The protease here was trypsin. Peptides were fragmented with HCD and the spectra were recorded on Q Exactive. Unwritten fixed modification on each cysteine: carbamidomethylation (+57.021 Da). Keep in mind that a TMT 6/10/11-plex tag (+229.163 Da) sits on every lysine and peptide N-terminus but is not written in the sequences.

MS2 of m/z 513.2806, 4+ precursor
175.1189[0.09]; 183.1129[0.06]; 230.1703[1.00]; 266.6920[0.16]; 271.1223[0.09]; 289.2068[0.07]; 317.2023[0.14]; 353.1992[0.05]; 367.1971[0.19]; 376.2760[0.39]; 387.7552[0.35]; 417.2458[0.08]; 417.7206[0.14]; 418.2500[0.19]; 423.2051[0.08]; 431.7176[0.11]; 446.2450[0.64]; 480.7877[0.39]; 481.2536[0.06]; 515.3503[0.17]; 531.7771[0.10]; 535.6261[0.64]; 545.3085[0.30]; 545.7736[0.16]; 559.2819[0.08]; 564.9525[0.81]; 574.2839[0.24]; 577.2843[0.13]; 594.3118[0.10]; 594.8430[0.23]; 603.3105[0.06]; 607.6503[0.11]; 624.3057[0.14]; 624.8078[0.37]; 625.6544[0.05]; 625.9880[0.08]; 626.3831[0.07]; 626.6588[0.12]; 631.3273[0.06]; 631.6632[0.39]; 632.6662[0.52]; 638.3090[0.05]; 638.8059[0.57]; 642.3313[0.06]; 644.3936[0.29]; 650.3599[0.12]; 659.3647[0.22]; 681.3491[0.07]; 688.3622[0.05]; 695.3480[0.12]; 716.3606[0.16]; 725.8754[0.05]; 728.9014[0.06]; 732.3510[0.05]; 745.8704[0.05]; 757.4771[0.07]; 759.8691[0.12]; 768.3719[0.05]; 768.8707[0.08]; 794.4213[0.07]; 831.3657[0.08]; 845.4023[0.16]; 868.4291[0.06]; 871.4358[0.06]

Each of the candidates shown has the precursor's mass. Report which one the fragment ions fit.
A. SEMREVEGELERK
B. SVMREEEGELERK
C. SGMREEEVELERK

Option A, SEMREVEGELERK. Count the b and y ions that match: 19 for A, 12 for B and 8 for C.

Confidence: confident
Interpreted peaks: 376.2760 y1, 266.6920 y2 2+, 387.7552 y4 2+, 480.7877 y6 2+, 545.3085 y7 2+, 594.8430 y8 2+, 659.3647 y9 2+, 535.6261 y11 3+, 317.2023 b1, 446.2450 b2, 577.2843 b3, 367.1971 b4 2+, 431.7176 b5 2+, 481.2536 b6 2+, 545.7736 b7 2+, 574.2839 b8 2+, 638.8059 b9 2+, 695.3480 b10 2+, 759.8691 b11 2+, 515.3503 y2-NH3, 644.3936 y3-NH3, 757.4771 y4-NH3, 650.3599 y9-H2O 2+, 728.9014 y10-NH3 2+, 794.4213 y11-NH3 2+, 716.3606 b4-NH3, 845.4023 b5-NH3, 423.2051 b5-NH3 2+, 289.2068 a1, 418.2500 a2, 230.1703 whole tag